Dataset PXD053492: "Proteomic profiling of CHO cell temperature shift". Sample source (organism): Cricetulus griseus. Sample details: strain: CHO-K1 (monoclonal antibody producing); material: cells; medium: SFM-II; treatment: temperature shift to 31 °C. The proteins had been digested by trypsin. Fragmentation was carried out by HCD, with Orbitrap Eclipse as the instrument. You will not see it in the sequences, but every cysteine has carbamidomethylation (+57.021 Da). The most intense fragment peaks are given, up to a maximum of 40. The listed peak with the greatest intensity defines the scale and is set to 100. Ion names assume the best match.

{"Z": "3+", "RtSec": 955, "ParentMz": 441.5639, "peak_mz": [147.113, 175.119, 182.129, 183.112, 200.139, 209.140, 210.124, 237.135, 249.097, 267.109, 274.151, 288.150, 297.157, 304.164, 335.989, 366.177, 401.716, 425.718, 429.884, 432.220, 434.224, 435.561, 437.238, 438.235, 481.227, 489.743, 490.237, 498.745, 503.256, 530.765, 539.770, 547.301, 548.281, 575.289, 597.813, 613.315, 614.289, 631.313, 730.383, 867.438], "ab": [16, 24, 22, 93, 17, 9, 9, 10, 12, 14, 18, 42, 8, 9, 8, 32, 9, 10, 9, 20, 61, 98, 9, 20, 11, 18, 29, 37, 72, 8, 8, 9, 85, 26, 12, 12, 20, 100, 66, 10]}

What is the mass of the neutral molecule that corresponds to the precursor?
1321.670 Da [(m/z − 1.00728) × 3].

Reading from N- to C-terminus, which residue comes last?
Arginine [R].

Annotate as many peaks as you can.
y1 (175.119), y2 (304.164), y3 (432.220), y4 (503.256), y5 (631.313), y6 (730.383), y7 (867.438), y7²⁺ (434.224), y8²⁺ (498.745), y9²⁺ (548.281), y10²⁺ (597.813), b5²⁺ (297.157), y5-NH3 (614.289), y8-H2O²⁺ (489.743), y8-NH3²⁺ (490.237), y9-NH3²⁺ (539.770), b2-H2O (210.124), b4-H2O (438.235), b5-H2O (575.289), b5-H2O²⁺ (288.150), b7-H2O²⁺ (401.716), a2 (200.139), parent-H2O³⁺ (435.561), internal HV-CO (209.140), internal HV (237.135), internal EH-H2O (249.097), internal EH (267.109), internal VEH (366.177)

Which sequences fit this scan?
QVVEHVQAQER [high]